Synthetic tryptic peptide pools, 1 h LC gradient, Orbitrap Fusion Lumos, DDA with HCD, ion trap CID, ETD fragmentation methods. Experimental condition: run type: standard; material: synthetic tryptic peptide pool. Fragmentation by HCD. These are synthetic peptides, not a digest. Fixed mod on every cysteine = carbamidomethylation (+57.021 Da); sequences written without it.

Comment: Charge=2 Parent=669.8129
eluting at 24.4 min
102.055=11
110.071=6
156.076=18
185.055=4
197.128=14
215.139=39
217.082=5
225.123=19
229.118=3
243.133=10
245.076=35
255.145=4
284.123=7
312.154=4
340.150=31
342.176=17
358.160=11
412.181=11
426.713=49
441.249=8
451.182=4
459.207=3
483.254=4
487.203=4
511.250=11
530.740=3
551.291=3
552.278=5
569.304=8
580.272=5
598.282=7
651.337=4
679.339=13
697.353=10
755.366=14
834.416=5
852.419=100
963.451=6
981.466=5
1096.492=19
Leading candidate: ELDEPGEQVSVH (prob. 99%)
Mass error: +1.0 ppm; Intensity explained: 88%; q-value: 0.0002; Precursor neutral mass: 1337.611 Da; Termini: one end was not made by the enzyme; Order taken from the database: E1-L2, G6-E7
Marked peaks: {"y1": 156.076, "y2": 255.145, "y3": 342.176, "y4": 441.249, "y5": 569.304, "y7": 755.366, "y8": 852.419, "y8++": 426.713, "y9": 981.466, "y10": 1096.492, "b2": 243.133, "b3": 358.160, "b4": 487.203, "y5-H2O": 551.291, "y5-NH3": 552.278, "y8-H2O": 834.416, "y9-H2O": 963.451, "b2-H2O": 225.123, "b3-H2O": 340.150, "a1": 102.055, "a2": 215.139, "a4": 459.207, "int. DE-CO": 217.082, "int. LD": 229.118, "int. DE": 245.076, "int. EPG": 284.123, "int. PGEQ": 412.181, "int. PGEQV": 511.250, "int. PGEQVS": 598.282, "Imm-H": 110.071}